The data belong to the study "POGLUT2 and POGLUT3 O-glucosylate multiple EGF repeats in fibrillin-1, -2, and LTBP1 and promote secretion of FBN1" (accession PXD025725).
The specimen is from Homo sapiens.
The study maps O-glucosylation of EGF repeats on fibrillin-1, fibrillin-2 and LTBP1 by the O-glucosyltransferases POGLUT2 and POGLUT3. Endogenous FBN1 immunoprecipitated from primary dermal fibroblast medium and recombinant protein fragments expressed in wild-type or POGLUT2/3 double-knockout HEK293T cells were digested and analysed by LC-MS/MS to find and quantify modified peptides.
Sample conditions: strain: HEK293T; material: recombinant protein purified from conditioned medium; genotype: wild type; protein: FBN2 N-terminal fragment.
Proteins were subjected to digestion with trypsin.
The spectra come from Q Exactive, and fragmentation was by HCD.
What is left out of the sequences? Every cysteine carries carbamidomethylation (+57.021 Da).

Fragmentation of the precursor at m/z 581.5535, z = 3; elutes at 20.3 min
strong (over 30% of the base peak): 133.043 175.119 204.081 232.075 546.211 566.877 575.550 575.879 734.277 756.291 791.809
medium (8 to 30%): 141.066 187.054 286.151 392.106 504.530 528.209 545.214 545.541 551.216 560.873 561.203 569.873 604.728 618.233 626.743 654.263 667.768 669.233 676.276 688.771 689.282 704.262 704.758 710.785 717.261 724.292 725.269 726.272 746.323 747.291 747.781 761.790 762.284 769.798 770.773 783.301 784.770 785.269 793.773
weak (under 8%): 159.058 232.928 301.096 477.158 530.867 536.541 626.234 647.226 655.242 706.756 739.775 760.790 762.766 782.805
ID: unassigned
Measured neutral mass: 1741.639 Da